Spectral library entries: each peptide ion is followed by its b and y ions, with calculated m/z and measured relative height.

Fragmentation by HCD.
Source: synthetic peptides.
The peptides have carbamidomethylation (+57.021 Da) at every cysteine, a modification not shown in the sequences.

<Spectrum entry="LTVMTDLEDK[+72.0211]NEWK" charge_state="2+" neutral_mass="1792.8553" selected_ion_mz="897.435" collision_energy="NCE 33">
<mzs>147.1128 215.1390 314.2074 333.1921 445.2479 462.2347 576.2776 661.3225 776.3937 891.4207 1020.4633 1133.5474 1248.5742 1349.6219 1480.6625 1579.7308</mzs>
<intensities>36 100 42 46 21 20 53 8 51 51 48 46 45 55 15 8</intensities>
<ann>"y1+" "b2+" "b3+" "y2+" "b4+" "y3+" "y4+" "b6+" "y5+" "y6+" "y7+" "y8+" "y9+" "y10+" "y11+" "y12+"</ann>
</Spectrum>

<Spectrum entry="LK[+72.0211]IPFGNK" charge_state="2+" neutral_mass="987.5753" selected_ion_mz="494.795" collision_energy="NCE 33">
<mzs>147.1128 233.1264 261.1557 281.6528 314.2074 318.1772 427.2915 438.2529 465.2456 562.2984 675.3824 842.4771 875.4985</mzs>
<intensities>8 29 6 1 76 20 9 1 13 100 51 2 12</intensities>
<ann>"y1+" "y4++" "y2+" "y5++" "b2+" "y3+" "b3+" "y7++" "y4+" "y5+" "y6+" "b7+" "y7+"</ann>
</Spectrum>

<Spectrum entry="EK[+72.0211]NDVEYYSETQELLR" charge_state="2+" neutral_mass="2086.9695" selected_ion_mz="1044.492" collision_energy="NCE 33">
<mzs>175.1190 288.2030 330.1660 401.2871 759.4359 888.4785 975.5106 1138.5739 1301.6372 1430.6798</mzs>
<intensities>93 23 46 35 47 40 100 90 65 79</intensities>
<ann>"y1+" "y2+" "b2+" "y3+" "y6+" "y7+" "y8+" "y9+" "y10+" "y11+"</ann>
</Spectrum>

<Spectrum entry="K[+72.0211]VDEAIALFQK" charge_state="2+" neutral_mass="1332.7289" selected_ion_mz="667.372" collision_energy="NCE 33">
<mzs>147.1128 275.1714 300.1918 400.2134 415.2187 422.2398 535.3239 544.2613 567.3137 606.3610 615.2985 719.4450 728.3825 790.4822 799.4196 912.5037 919.5247 1034.5516 1133.6201</mzs>
<intensities>14 20 27 1 22 52 29 6 1 42 8 21 4 22 6 1 15 100 21</intensities>
<ann>"y1+" "y2+" "b2+" "b7++" "b3+" "y3+" "y4+" "b4+" "y10++" "y5+" "b5+" "y6+" "b6+" "y7+" "b7+" "b8+" "y8+" "y9+" "y10+"</ann>
</Spectrum>

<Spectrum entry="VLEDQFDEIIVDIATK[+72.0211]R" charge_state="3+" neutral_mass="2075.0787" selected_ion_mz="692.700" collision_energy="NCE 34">
<mzs>175.1190 213.1598 375.2350 476.2827 547.3198 660.4039 732.3563 775.4308 847.3832 874.4993 976.4258 987.5833 1089.5099</mzs>
<intensities>41 19 13 34 80 61 6 100 11 73 38 21 28</intensities>
<ann>"y1+" "b2+" "y2+" "y3+" "y4+" "y5+" "b6+" "y6+" "b7+" "y7+" "b8+" "y8+" "b9+"</ann>
</Spectrum>

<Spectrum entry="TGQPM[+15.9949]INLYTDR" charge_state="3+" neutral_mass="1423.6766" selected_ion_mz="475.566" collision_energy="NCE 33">
<mzs>159.0764 175.1190 287.1350 290.1459 391.1936 391.1956 554.2569 662.3217 667.3409 781.3839 894.4680</mzs>
<intensities>27 100 5 11 46 46 58 4 53 27 40</intensities>
<ann>"b2+" "y1+" "b3+" "y2+" "y3+" "y6++" "y4+" "y11++" "y5+" "y6+" "y7+"</ann>
</Spectrum>

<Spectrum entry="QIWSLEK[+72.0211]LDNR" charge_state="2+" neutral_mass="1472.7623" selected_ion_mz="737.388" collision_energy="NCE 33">
<mzs>175.1190 242.1499 289.1619 359.1981 404.1888 517.2729 673.3591 717.3890 846.4316 959.5156 1046.5476 1232.6270</mzs>
<intensities>49 41 52 9 15 24 6 32 56 40 71 100</intensities>
<ann>"y1+" "b2+" "y2+" "y5++" "y3+" "y4+" "y10++" "y5+" "y6+" "y7+" "y8+" "y9+"</ann>
</Spectrum>

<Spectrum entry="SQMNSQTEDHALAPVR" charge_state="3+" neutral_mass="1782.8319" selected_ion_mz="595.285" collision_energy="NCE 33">
<mzs>175.1190 186.1237 216.0979 274.1874 347.1384 371.2401 382.2323 439.7458 442.2773 461.1813 504.2671 554.7909 555.3613 618.8202 626.3984 662.3362 719.3577 763.4573 784.8779 878.4843 1007.5269 1108.5746 1236.6332 1323.6652 1437.7081</mzs>
<intensities>23 1 100 2 3 36 9 6 36 3 4 17 29 5 34 35 28 29 40 20 21 33 6 6 2</intensities>
<ann>"y1+" "y3++" "b2+" "y2+" "b3+" "y3+" "y7++" "y8++" "y4+" "b4+" "y9++" "y10++" "y5+" "y11++" "y6+" "y12++" "y13++" "y7+" "y14++" "y8+" "y9+" "y10+" "y11+" "y12+" "y13+"</ann>
</Spectrum>

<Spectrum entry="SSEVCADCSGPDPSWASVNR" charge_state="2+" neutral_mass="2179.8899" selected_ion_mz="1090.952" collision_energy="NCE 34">
<mzs>175.0713 175.1190 289.1619 304.1139 388.2303 403.1823 475.2623 546.2994 563.2130 732.3787 749.2770 819.4108 916.4636 1031.4905 1128.5432 1185.5647 1272.5967 1432.6274 1547.6543 1618.6914 1778.7220</mzs>
<intensities>3 9 8 15 4 6 16 16 1 8 2 3 100 2 11 17 12 9 6 7 5</intensities>
<ann>"b2+" "y1+" "y2+" "b3+" "y3+" "b4+" "y4+" "y5+" "b5+" "y6+" "b7+" "y7+" "y8+" "y9+" "y10+" "y11+" "y12+" "y13+" "y14+" "y15+" "y16+"</ann>
</Spectrum>

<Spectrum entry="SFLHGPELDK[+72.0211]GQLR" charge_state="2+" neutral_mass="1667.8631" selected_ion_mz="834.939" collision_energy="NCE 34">
<mzs>175.1190 235.1077 288.2030 348.1918 473.2831 485.2507 542.2722 592.8171 661.3466 673.3992 717.8886 768.3675 788.4261 901.5101 996.4785 1030.5527 1127.6055 1184.6270 1321.6859 1434.7699</mzs>
<intensities>15 14 5 2 4 10 10 2 36 29 4 2 6 7 4 3 41 100 14 2</intensities>
<ann>"y1+" "b2+" "y2+" "b3+" "y4+" "b4+" "b5+" "y10++" "y11++" "y5+" "y12++" "b7+" "y6+" "y7+" "b9+" "y8+" "y9+" "y10+" "y11+" "y12+"</ann>
</Spectrum>

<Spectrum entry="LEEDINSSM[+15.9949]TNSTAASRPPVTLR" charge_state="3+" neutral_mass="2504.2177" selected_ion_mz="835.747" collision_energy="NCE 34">
<mzs>175.1190 243.1339 288.2030 372.1765 487.2035 498.8011 534.3196 584.8435 600.2875 628.3595 682.4246 685.3810 714.3304 735.9048 809.4225 852.9385 896.4545 953.4760 1010.0180 1067.5315 1132.0527 1196.5741</mzs>
<intensities>44 96 5 11 57 5 10 7 6 10 33 28 5 33 13 25 48 100 18 14 23 7</intensities>
<ann>"y1+" "b2+" "y2+" "b3+" "b4+" "y9++" "y10++" "y11++" "b5+" "y12++" "y6+" "y13++" "b6+" "y14++" "y15++" "y16++" "y17++" "y18++" "y19++" "y20++" "y21++" "y22++"</ann>
</Spectrum>

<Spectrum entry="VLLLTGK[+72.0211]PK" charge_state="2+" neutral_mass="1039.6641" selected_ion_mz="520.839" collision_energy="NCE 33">
<mzs>147.1128 213.1598 244.1656 444.2816 602.3508 715.4349 828.5189</mzs>
<intensities>33 100 27 8 11 14 8</intensities>
<ann>"y1+" "b2+" "y2+" "y3+" "y5+" "y6+" "y7+"</ann>
</Spectrum>